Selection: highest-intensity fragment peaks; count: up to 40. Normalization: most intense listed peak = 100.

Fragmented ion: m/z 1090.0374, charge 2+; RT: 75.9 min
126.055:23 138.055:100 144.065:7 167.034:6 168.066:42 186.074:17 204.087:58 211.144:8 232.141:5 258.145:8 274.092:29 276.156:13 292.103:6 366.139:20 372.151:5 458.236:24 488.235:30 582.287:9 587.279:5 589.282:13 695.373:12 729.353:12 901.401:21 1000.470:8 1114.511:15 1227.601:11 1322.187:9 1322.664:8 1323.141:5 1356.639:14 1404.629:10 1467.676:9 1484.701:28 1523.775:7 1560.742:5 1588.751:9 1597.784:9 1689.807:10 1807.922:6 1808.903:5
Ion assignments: y2 +GR = 232.141; y4 +PE = 458.236; y5 +E = 587.279; y7 +AA = 729.353; y9 +GD = 901.401; y10 +V = 1000.470; y11 +N = 1114.511; y12 +L = 1227.601; y13 +E = 1356.639; y14 +Q = 1484.701; y15 +I = 1597.784; y17 +PL = 1807.922; b4 = 372.151; b6 +PL = 582.287; b7 +I = 695.373; y14-NH3 = 1467.676
Ranking:
  ANADPLIQELNVGDAAEPEGR	very strong, 99%
PTMs: none
Molecular formula: C91H147N27O35
Backbone bonds with an ion: 12 of 20
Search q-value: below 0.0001
Measured neutral mass: 2178.060 Da
Order not shown by the fragments: A1-D4, P5-L6, G13-D14, P18-E19, G20-R21

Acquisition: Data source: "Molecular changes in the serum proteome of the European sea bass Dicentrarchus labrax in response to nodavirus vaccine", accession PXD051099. Sample from Dicentrarchus labrax. The protein sample was treated with trypsin for digestion. The instrument in this experiment was Orbitrap Exploris 480.